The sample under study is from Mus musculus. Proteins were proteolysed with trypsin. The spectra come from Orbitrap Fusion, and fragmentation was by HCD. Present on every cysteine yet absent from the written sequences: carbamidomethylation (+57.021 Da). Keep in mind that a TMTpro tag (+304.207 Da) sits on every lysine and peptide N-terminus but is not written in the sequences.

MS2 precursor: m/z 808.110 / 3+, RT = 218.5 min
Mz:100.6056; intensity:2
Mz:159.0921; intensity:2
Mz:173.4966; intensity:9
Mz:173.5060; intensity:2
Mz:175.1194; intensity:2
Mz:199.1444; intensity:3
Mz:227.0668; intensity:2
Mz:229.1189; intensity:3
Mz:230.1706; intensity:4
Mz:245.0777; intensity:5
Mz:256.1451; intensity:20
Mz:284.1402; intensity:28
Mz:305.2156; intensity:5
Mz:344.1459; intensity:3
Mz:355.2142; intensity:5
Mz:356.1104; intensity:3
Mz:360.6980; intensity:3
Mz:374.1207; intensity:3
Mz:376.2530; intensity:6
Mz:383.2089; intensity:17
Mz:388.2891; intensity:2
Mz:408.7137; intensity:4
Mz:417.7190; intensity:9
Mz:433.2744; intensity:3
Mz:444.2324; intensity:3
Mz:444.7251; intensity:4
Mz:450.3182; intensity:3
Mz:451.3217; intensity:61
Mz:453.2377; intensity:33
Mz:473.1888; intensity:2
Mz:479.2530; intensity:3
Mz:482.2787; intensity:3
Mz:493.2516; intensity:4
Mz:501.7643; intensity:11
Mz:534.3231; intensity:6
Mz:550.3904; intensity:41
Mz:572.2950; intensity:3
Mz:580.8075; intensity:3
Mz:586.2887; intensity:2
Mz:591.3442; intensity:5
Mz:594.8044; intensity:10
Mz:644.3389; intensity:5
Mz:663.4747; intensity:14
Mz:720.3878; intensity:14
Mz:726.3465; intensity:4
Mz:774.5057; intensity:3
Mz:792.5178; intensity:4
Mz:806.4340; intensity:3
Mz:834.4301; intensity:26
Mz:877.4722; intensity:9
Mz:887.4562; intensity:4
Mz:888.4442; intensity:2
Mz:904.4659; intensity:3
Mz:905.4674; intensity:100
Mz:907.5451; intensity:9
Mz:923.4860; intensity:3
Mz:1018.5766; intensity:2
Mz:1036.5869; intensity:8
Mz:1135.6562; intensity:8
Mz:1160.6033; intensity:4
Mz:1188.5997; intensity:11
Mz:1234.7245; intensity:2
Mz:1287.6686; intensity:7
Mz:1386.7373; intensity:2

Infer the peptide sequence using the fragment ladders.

The neutral mass calculated from the precursor m/z 808.110 and charge 3+ is 2421.308 Da.

From a start of water plus a proton (19.018), the y ions read from the C-terminal end:
y1 451.3217: +432.3039 = K(+304.21)
y2 550.3904: +99.0687 = V
y3 663.4747: +113.0843 = L/I
y4 792.5178: +129.0431 = E
y5 907.5451: +115.0273 = D
y6 1036.5869: +129.0418 = E
y7 1135.6562: +99.0693 = V
y8 1234.7245: +99.0683 = V
The last y ion falls 1187.59 short of MH+, which corresponds to a gap of unknown composition

Stepping through the b ions from the N-terminus, beginning from a proton (1.007):
b1 376.2530: +375.2457 = A with the terminal +304.21
b2 433.2744: +57.0214 = G
b3 534.3231: +101.0487 = T
b4 591.3442: +57.0211 = G
b5 720.3878: +129.0436 = E
b6 834.4301: +114.0423 = N
b7 905.4674: +71.0373 = A
b9 1188.5997: +283.1323 = possibly P + W (order not shown)
b10 1287.6686: +99.0689 = V
b11 1386.7373: +99.0687 = V

Partial sequence: AGTGENA[283.1323]VVEDELVK. Mass does not tell L from I, so L stands for either.

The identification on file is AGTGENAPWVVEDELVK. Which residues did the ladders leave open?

The gap of 283.1323 is PW, calculated 283.132.
Its calculated mass is 2421.304 Da, and the precursor gives 2421.308.

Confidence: very high, 99%
Annotation:
ion	m/z
b7	905.4674
y1	451.3217
y2	550.3904
internal-PW	284.1402
b6	834.4301
internal-PW-CO	256.1451
internal-PWV	383.2089
b5	720.3878
y3	663.4747
b9	1188.5997
y5	907.5451
a7	877.4722
y6	1036.5869
y7	1135.6562
b10	1287.6686
b1	376.2530
b3	534.3231
tag ion	305.2156
internal-ED	245.0777
b4	591.3442
y4	792.5178
b7-H2O	887.4562
a9	1160.6033
internal-PWVVED	726.3465
internal-VED	344.1459
a6	806.4340
internal-PWVV	482.2787
internal-EDE	374.1207
y4-H2O	774.5057
internal-VV	199.1444
b2	433.2744
internal-VE	229.1189
internal-EDE-H2O	356.1104
internal-ED-H2O	227.0668
internal-VEDE	473.1888
W immonium	159.0921
b7-NH3	888.4442
y8	1234.7245
y6-H2O	1018.5766
b11	1386.7373